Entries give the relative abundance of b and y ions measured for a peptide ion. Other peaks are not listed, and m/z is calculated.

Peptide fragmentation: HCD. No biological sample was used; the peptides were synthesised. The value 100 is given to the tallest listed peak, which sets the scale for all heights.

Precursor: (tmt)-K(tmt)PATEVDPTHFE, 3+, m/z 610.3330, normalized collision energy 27
[148.060, 2] <y1>,
[294.218, 5] <b1^2>,
[295.129, 9] <y2>,
[378.263, 1] <b3^2>,
[428.786, 1] <b4^2>,
[432.188, 9] <y3>,
[493.308, 4] <b5^2>,
[542.842, 3] <b6^2>,
[587.428, 3] <b1>,
[600.355, 100] <b7^2>,
[630.288, 18] <y5>,
[648.882, 5] <b8^2>,
[699.406, 32] <b9^2>,
[767.935, 5] <b10^2>

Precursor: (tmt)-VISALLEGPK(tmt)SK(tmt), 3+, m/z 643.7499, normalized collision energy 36
[329.239, 52] <b1>,
[376.276, 10] <y1>,
[442.323, 24] <b2>,
[459.313, 26] <y4^2>,
[463.308, 13] <y2>,
[487.824, 100] <y5^2>,
[529.355, 15] <b3>,
[552.345, 21] <y6^2>,
[600.392, 30] <b4>,
[608.887, 17] <y7^2>,
[665.429, 11] <y8^2>,
[700.948, 12] <y9^2>,
[713.476, 39] <b5>,
[733.971, 7] <b10^2>,
[744.464, 33] <y10^2>,
[777.487, 4] <b11^2>,
[801.006, 49] <y11^2>,
[826.560, 22] <b6>,
[917.618, 10] <y4>,
[955.603, 32] <b7>,
[974.640, 24] <y5>,
[1012.624, 8] <b8>,
[1103.682, 16] <y6>,
[1216.767, 9] <y7>,
[1329.851, 5] <y8>,
[1400.888, 1] <y9>,
[1487.920, 2] <y10>

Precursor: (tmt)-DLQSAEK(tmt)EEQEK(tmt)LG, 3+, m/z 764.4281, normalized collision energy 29
[345.197, 100] <b1>,
[458.281, 33] <b2>,
[546.381, 33] <y3>,
[586.340, 33] <b3>,
[615.858, 33] <b7^2>,
[675.424, 17] <y4>,
[680.380, 50] <b8^2>,
[709.916, 50] <y8^2>,
[744.409, 17] <b5>,
[744.901, 50] <b9^2>,
[803.482, 17] <y5>,
[809.956, 17] <y10^2>,
[853.472, 17] <y11^2>,
[873.452, 33] <b6>,
[974.044, 33] <y13^2>

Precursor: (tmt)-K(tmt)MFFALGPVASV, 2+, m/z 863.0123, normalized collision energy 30
[205.118, 3] <y2>,
[276.155, 3] <y3>,
[472.277, 10] <y5>,
[529.298, 8] <y6>,
[587.428, 4] <b1>,
[598.867, 43] <b6^2>,
[627.378, 100] <b7^2>,
[642.382, 3] <y7>,
[675.904, 12] <b8^2>,
[718.469, 2] <b2>,
[725.438, 94] <b9^2>,
[760.957, 57] <b10^2>,
[804.473, 22] <b11^2>,
[865.537, 4] <b3>,
[1012.605, 7] <b4>,
[1083.643, 19] <b5>,
[1196.727, 21] <b6>,
[1253.748, 23] <b7>,
[1449.869, 2] <b9>